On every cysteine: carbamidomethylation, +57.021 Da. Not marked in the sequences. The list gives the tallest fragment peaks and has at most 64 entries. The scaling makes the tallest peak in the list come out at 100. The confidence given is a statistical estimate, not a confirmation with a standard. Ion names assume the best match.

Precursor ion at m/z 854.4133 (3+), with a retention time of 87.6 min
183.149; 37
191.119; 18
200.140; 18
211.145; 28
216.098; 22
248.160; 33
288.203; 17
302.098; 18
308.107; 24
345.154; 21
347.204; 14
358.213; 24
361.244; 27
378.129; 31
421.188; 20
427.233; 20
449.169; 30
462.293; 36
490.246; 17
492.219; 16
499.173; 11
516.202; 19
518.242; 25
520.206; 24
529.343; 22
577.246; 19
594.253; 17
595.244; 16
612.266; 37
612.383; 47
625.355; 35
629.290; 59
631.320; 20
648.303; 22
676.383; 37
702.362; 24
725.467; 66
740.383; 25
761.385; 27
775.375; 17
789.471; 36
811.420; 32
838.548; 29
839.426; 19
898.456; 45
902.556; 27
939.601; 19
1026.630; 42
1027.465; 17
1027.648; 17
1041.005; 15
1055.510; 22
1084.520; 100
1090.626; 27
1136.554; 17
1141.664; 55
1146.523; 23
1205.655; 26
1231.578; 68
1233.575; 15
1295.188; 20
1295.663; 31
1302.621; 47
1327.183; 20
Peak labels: 216.098 [b2+]; 248.160 [y2+]; 358.213 [internal PIF]; 361.244 [y3+]; 421.188 [internal IFC]; 462.293 [y4+]; 499.173 [b5-NH3+]; 516.202 [b5+]; 518.242 [internal PIFC]; 612.266 [b6-NH3+]; 625.355 [y5+]; 629.290 [b6+]; 702.362 [internal PIFCLA]; 740.383 [y6+]; 811.420 [y7+]; 839.426 [b8+]; 898.456 [y8+]; 1084.520 [y10+]; 1146.523 [b10+]; 1231.578 [y11+]; 1302.621 [y12+]
First choice: TNEGNIPIFCLAFGESADYTLTK
Probability correct: 0.99
Other possibilities: nothing close
Modified residues: only the fixed ones
Elemental formula: C114H173N27O38S
Precursor mass error: +1.0 ppm
Share of listed intensity explained: 40%
Neutral mass: 2560.218 Da
Order taken from the database: T1-N2, E3-N5, P7-I8, F9-C10, G14-E15, T22-K23

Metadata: Species: Dreissena polymorpha. The proteins underwent trypsin digestion. Spectrometer: Q Exactive HF.